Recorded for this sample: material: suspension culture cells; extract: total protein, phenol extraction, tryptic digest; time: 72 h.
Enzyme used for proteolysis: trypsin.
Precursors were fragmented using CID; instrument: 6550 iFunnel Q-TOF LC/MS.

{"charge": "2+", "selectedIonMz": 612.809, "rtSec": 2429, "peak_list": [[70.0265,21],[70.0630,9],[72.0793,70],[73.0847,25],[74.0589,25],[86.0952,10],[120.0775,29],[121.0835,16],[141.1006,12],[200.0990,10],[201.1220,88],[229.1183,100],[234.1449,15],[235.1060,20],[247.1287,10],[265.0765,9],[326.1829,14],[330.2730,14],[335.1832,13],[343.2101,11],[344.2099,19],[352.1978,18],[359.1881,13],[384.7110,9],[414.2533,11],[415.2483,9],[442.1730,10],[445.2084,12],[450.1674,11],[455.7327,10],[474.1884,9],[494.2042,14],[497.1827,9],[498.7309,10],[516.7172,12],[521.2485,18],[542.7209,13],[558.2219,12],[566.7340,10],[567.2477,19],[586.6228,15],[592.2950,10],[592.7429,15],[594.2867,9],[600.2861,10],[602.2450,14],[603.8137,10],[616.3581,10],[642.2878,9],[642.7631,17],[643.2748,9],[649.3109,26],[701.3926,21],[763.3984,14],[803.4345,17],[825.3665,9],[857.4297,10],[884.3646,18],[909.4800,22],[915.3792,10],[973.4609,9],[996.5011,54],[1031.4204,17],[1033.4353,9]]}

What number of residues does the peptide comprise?
A total of 11 residues.

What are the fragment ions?
  234.14 y2
  521.25 y5
  649.31 y6
  909.48 y8
  996.50 y9
  229.12 b2
  445.21 b4-H2O
  973.46 b9-H2O
  201.12 a2
  603.81 prec-H2O^2
  72.08 immonium V
  74.06 immonium T
  86.10 immonium L/I

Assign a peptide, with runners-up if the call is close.
- VESFIQDATSK | near certain

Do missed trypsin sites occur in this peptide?
None present.

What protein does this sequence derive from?
Succinate-semialdehyde dehydrogenase, mitochondrial (L484_019240, W9QR14, Morus notabilis), residues 293 to 303.